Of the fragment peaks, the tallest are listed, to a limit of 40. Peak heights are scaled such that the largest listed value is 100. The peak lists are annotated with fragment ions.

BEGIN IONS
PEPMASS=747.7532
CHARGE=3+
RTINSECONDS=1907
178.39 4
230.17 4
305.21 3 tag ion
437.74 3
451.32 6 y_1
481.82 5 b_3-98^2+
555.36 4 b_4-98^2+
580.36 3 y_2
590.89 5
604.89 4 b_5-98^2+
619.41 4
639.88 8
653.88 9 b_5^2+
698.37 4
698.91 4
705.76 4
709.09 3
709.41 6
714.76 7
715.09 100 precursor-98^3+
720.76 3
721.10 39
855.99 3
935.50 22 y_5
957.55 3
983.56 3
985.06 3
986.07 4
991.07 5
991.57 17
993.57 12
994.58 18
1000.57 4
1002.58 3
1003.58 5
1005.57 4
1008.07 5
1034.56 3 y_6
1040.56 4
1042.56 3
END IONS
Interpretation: [+304.2071]-K[+304.2071]RS[+79.9663]FVPEEEK[+304.2071]
Reliability: very strong, 99%
Lower-ranked matches: none in contention
Modified residues: a TMTpro tag on the N-terminus, a TMTpro tag on K1, phosphorylation on S3 and a TMTpro tag on K10; Elemental formula: C79[13C]21H165N18[15N]6O30P; Calculated monoisotopic mass: 2240.2388 Da; Explained intensity: 45%; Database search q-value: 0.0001; From protein: PHD finger protein 14 (PHF14, O94880); Residues: 833-842; Protein's organism: Homo sapiens; Precursor neutral mass: 2240.238 Da

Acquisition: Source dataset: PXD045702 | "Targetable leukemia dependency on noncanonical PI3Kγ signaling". Material from Homo sapiens was analysed. Sample details: extract: phosphopeptide enrichment (Fe-NTA). Protease used: trypsin. Run on Orbitrap Fusion Lumos, fragmented with HCD.